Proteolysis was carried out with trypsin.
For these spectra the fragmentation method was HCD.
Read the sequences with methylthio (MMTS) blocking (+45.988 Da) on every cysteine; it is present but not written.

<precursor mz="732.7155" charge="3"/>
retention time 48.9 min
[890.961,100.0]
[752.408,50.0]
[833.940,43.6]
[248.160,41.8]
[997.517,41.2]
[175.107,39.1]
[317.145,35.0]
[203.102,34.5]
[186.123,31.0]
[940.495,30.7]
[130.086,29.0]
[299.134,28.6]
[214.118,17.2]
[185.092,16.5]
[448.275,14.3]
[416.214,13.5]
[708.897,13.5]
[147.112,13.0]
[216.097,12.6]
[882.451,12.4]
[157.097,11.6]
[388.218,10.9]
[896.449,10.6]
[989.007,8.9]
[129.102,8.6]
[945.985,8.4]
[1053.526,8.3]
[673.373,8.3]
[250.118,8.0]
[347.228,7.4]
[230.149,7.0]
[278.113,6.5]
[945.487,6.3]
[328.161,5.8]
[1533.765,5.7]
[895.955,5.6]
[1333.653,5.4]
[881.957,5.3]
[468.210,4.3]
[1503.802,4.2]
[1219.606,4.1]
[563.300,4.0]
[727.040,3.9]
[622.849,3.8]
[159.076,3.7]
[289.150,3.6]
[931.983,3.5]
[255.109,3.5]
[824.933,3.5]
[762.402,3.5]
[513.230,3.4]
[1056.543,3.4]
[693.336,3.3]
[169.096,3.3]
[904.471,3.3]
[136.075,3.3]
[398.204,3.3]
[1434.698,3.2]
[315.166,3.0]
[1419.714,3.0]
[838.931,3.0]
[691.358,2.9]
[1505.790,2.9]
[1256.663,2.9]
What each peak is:
147.112,y1+ +K
248.160,y2+ +T
347.228,y3+ +V
448.275,y4+ +T
563.300,y5+ +D
691.358,y6+ +Q
762.402,y7+ +A
904.471,y9+ +AA
622.849,y12++ +ALR
673.373,y13++ +T
708.897,y14++ +A
1503.802,y15+ +S
752.408,y15++
833.940,y16++ +Y
890.961,y17++ +N
940.495,y18++ +V
997.517,y19++ +N
203.102,b2+ +TT
317.145,b3+ +N
416.214,b4+ +V
129.102,y1-H2O+
130.086,y1-NH3+
230.149,y2-H2O+
824.933,y16-H2O++
881.957,y17-H2O++
882.451,y17-NH3++
931.983,y18-NH3++
989.007,y19-NH3++
185.092,b2-H2O+
299.134,b3-H2O+
398.204,b4-H2O+
513.230,b5-NH3+
175.107,a2+
289.150,a3+
388.218,a4+
727.040,precursor-NH3+++
159.076,int. SA
186.123,int. NV-CO
214.118,int. NV
216.097,int. TN
250.118,int. NY-CO
278.113,int. NY
315.166,int. TNV
328.161,int. NVN
136.075,imm. Y
Likeliest peptide: TTNVNYSATALRAAAQDTVTK [confident]
Molecular formula: C92H154N28O34 | Intensity explained: 88% | Cleavages seen: 16 of 20 | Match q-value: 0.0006